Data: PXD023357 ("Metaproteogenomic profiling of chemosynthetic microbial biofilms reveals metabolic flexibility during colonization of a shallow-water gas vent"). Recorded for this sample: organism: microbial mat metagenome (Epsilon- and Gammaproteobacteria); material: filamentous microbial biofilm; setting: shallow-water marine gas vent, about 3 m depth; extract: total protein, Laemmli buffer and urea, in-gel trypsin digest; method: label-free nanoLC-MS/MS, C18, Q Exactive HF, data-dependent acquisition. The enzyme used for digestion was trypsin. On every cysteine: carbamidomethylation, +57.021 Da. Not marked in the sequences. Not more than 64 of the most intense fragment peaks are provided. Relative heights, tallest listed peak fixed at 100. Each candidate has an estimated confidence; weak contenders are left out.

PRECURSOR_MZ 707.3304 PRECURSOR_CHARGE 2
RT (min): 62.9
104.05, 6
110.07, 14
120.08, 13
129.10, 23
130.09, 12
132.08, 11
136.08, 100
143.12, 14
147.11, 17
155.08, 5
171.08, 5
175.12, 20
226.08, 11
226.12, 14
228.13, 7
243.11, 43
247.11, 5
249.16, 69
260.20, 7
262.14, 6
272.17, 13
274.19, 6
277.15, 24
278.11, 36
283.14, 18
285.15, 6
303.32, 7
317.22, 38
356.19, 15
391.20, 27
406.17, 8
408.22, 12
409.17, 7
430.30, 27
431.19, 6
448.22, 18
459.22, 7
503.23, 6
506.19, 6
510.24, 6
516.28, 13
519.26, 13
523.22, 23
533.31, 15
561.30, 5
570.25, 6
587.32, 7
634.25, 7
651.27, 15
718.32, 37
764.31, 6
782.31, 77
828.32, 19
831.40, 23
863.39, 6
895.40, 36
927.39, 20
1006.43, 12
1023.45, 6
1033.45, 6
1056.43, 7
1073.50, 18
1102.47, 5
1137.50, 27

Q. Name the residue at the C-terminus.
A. Lysine, written K.

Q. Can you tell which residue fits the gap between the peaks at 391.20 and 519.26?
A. The gap equals 128.06 and corresponds to glutamine (Q), which has a residue mass of 128.06.

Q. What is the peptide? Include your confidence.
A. LYNQLMQNM[+15.9949]DK
Confidence: high, 99%

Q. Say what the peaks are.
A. immonium M (104.05); y1-H2O (129.10); y1-NH3 (130.09); immonium Y (136.08); y1 (147.11); int(NQ) (243.11); a2 (249.16); y2 (262.14); b2 (277.15); int(YN) (278.11); int(NQL) (356.19); b3 (391.20); int(YNQ) (406.17); y3 (409.17); y4-CH4SO (459.22); y8-H2O 2+ (503.23); y4-NH3 (506.19); b4 (519.26); y4 (523.22); y5-NH3 (634.25); y5 (651.27); y6-CH4SO (718.32); y6 (782.31); y7-CH4SO (831.40); y7 (895.40); y8-NH3 (1006.43); y8 (1023.45); y9-CH4SO (1073.50); y9 (1137.50)

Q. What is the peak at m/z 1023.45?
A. Peak m/z 1023.45 -> y8: the last 8 residues (QLMQNMDK), charge 1+.

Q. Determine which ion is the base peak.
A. The peak at m/z 136.08 is immonium Y: the immonium ion of tyrosine.

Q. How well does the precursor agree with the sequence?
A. Against the calculated m/z of 707.3287, the error is +2.4 ppm.

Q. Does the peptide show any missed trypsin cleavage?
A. There are none.